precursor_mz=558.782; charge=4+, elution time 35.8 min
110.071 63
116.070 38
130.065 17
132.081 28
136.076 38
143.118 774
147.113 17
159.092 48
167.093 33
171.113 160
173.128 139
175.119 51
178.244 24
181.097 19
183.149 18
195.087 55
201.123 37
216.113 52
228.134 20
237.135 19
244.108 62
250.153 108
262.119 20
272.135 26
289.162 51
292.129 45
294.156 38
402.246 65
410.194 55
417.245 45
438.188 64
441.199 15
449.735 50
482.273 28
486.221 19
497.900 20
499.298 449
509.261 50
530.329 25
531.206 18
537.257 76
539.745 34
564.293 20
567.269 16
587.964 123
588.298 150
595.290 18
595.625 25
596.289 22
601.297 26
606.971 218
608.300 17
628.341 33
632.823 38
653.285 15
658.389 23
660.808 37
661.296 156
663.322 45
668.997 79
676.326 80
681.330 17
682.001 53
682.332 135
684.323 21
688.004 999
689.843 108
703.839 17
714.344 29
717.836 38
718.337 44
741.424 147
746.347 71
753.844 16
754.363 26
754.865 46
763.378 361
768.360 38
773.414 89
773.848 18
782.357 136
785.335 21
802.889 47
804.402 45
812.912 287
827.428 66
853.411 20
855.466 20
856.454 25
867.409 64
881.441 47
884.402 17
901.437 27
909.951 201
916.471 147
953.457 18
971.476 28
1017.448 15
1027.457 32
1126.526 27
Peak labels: [(110.071, "H immonium"), (143.118, "a2"), (159.092, "W immonium"), (167.093, "GH-CO internal"), (171.113, "b2"), (175.119, "y1"), (195.087, "GH internal"), (216.113, "GW-CO internal"), (228.134, "b3"), (237.135, "HV internal"), (244.108, "GW internal"), (250.153, "y4(2+)"), (262.119, "FN internal"), (272.135, "y2-NH3"), (289.162, "y2"), (294.156, "GHV internal"), (402.246, "y3"), (438.188, "GWGH internal"), (482.273, "y4-NH3"), (497.900, "b13(3+)"), (499.298, "y4"), (564.293, "y9(2+)"), (587.964, "y14(3+)"), (588.298, "y14(3+) M+1"), (606.971, "y15(3+)"), (608.300, "b6"), (628.341, "y5"), (632.823, "y10(2+)"), (668.997, "y16(3+)"), (681.330, "y11-NH3(2+)"), (688.004, "y17(3+)"), (689.843, "y11(2+)"), (741.424, "y6"), (746.347, "b13(2+)"), (754.865, "y12-NH3(2+)"), (763.378, "y12(2+)"), (802.889, "b14(2+)"), (804.402, "y13-NH3(2+)"), (812.912, "y13(2+)"), (856.454, "y7"), (867.409, "b15(2+)"), (881.441, "y14(2+)"), (901.437, "y15-NH3(2+)"), (909.951, "y15(2+)"), (971.476, "y8")]
Call: GLGWGHVFNHRDDLEPINR 0.99
Theoretical neutral mass: 2231.0984 Da | Share of listed intensity explained: 70% | Cleavages seen: 17 of 18 | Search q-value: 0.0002 | Neutral mass: 2231.099 Da | Order not shown by the fragments: G1-L2

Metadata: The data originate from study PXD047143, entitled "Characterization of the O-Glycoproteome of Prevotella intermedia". Species: Prevotella intermedia ATCC 25611 = DSM 20706. Recorded for this sample: strain: ATCC 25611. Protease used: trypsin. Instrument = Orbitrap Fusion Lumos.